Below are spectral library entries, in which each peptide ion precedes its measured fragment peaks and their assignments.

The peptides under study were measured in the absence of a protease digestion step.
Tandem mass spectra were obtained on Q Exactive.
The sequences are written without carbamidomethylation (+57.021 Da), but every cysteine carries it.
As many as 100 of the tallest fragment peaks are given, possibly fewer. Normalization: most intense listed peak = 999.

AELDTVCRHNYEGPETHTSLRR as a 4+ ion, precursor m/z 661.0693
> 148.061 28
> 155.082 175 "int(GP)"
> 157.109 27 "y1-H2O"
> 169.134 37
> 173.092 838 "a2"
> 173.128 29 "int(TV-CO)"
> 175.119 283 "y1"
> 183.114 30 "int(TV-H2O)"
> 185.092 38
> 199.108 34 "int(PE-CO)"
> 201.087 598 "b2"
> 201.124 36 "int(TV)"
> 204.087 49
> 215.139 46
> 222.124 42
> 226.155 51
> 227.102 52 "int(PE)"
> 229.117 58 "int(LD)"
> 240.134 254
> 244.129 35
> 340.152 40
> 371.228 64
> 385.225 65 "y6++"
> 435.749 249 "y7++"
> 476.281 45
> 549.301 53
> 554.520 56
> 566.615 52
> 569.298 74
> 577.305 337 "y10++"
> 583.278 66
> 606.798 144
> 611.050 187 "y20++++"
> 618.313 120 "y15+++"
> 618.980 85
> 632.383 63 "y5"
> 637.976 51
> 638.809 80
> 639.056 249
> 642.330 145
> 643.561 67
> 644.793 51
> 650.312 54
> 652.066 58
> 655.648 56
> 655.983 209
> 665.979 73
> 666.649 51
> 671.653 236 "y16+++"
> 699.336 76
> 704.678 299 "y17+++"
> 714.326 180
> 715.856 54
> 723.360 220 "y12++"
> 732.356 70
> 732.686 231
> 738.359 598 "y18+++"
> 742.524 59
> 756.353 57
> 760.341 64
> 762.031 53
> 770.700 132
> 771.363 359
> 776.702 821 "y19+++"
> 800.378 73
> 806.864 300
> 808.396 77
> 808.721 215
> 814.397 999 "y20+++"
> 837.402 59
> 846.403 61
> 849.413 64
> 857.412 63 "y21+++"
> 858.953 78
> 863.403 254
> 880.375 166
> 890.449 55
> 1076.497 207
Confidence: 0.99

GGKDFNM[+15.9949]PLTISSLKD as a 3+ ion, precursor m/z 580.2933
> 141.102 71
> 147.044 60
> 147.077 116
> 147.113 69
> 155.082 82
> 159.077 59
> 159.092 392
> 167.081 98
> 169.098 73
> 173.092 329
> 173.129 72
> 175.087 59
> 175.119 135
> 178.134 74
> 181.097 61
> 183.150 870
> 185.092 83
> 186.124 114
> 197.092 86
> 211.144 241
> 215.139 332
> 217.118 450
> 223.155 404
> 227.102 146
> 235.108 105
> 235.119 104
> 242.186 98
> 251.150 442
> 252.109 109
> 262.086 86
> 262.140 647 "y2"
> 270.145 296
> 287.634 74
> 294.181 173 "int(PLT-H2O)"
> 312.191 169 "int(PLT)"
> 316.149 87
> 340.163 81 "b4-H2O"
> 343.151 832
> 348.668 86
> 351.664 467
> 358.173 104 "b4"
> 368.158 113
> 371.192 167
> 375.151 284 "b7-NH3++"
> 375.224 142 "y3"
> 383.663 418 "b7++"
> 438.217 96
> 444.914 129
> 449.259 88
> 462.256 173 "y4"
> 466.269 116
> 478.277 94 "y9-H2O++"
> 478.930 115
> 482.238 99
> 484.274 133
> 505.240 147 "b5"
> 505.800 171
> 507.259 133
> 507.291 373
> 524.246 95
> 549.286 715 "y5"
> 563.313 153
> 571.289 215
> 574.325 233
> 575.293 153
> 602.259 345 "b6-NH3"
> 614.319 301
> 619.283 634 "b6"
> 620.326 153
> 626.289 284
> 627.833 292
> 641.827 109
> 656.321 338
> 662.373 420 "y6"
> 663.848 155
> 671.859 110
> 702.322 513 "b7-CH4SO"
> 720.707 118
> 763.421 999 "y7"
> 766.319 647 "b7"
> 789.355 121
> 908.965 113
> 938.506 350
> 952.993 286
> 973.556 706 "y9"
Confidence: 0.99

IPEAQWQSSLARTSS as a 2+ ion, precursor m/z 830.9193
> 159.092 34 "imm. W"
> 168.066 61
> 183.150 190 "a2"
> 199.108 229 "int(PE-CO)"
> 203.103 36
> 209.092 29 "int(PE-H2O)"
> 211.144 159 "b2"
> 217.118 131
> 227.103 324 "int(PE)"
> 228.134 35
> 298.140 324 "int(PEA)"
> 315.146 34 "int(QW)"
> 315.165 59
> 340.187 133 "b3"
> 383.228 58 "a4"
> 411.224 124 "b4"
> 426.199 396 "int(PEAQ)"
> 428.252 45
> 450.230 160 "y4"
> 511.288 39 "a5"
> 521.269 203 "y5"
> 539.282 156 "b5"
> 584.283 50
> 612.281 66 "int(PEAQW)"
> 627.818 52
> 634.354 62 "y6"
> 697.366 61
> 713.347 58
> 721.385 274 "y7"
> 721.859 53
> 740.335 63 "int(PEAQWQ)"
> 756.368 48
> 765.865 127 "y14-NH3++"
> 774.376 514 "y14++"
> 808.416 659 "y8"
> 918.461 71 "y9-H2O"
> 919.447 175 "y9-NH3"
> 921.967 56
> 922.471 125
> 936.476 710 "y9"
> 1023.507 53
> 1122.554 999 "y10"
> 1250.617 299 "y11"
> 1321.652 550 "y12"
> 1450.689 404 "y13"
> 1547.739 139 "y14"
Confidence: 0.99

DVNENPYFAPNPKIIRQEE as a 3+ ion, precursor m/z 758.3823
> 141.103 22 "int(AP-CO)"
> 159.092 135
> 167.082 24
> 169.097 61 "int(AP)"
> 181.098 24
> 183.149 54
> 184.108 33 "int(NP-CO)"
> 185.056 34
> 187.108 560 "a2"
> 195.077 31
> 195.113 24
> 197.129 32
> 199.072 31
> 199.108 42
> 201.124 31
> 203.103 37
> 205.097 32
> 211.144 28
> 212.103 124 "int(NP)"
> 215.103 190 "b2"
> 219.080 38
> 226.082 134 "int(NE-H2O)"
> 226.119 32
> 226.155 65 "int(PK)"
> 230.113 163
> 233.129 178 "int(PY-CO)"
> 243.108 33
> 244.093 319 "int(NE)"
> 261.124 200 "int(PY)"
> 266.151 41
> 300.155 101
> 311.137 32 "b3-H2O"
> 323.099 37
> 329.145 165 "b3"
> 340.127 42 "int(NEN-H2O)"
> 358.137 154 "int(NEN)"
> 375.167 35 "int(NPY)"
> 395.156 31
> 397.208 208
> 408.192 248 "int(PYF)"
> 451.236 56
> 458.189 52 "b4"
> 479.230 170 "int(PYFA)"
> 506.793 62 "y8++"
> 561.263 139 "y4"
> 563.813 35 "y9++"
> 599.271 43
> 612.341 204 "y10++"
> 647.861 261 "y11++"
> 674.347 115 "y5"
> 690.320 47 "int(PYFAPN)"
> 690.893 37
> 721.394 169 "y12++"
> 787.430 163 "y6"
> 802.929 86 "y13++"
> 851.452 673 "y14++"
> 908.481 41 "y15++"
> 908.977 178
> 1012.581 320 "y8"
> 1030.012 124 "y17++"
> 1057.198 40
> 1068.514 161
> 1126.620 102 "y9"
> 1206.650 70 "y10-NH3"
> 1223.676 999 "y10"
> 1294.708 193 "y11"
> 1441.776 188 "y12"
> 1634.547 44
Confidence: 0.99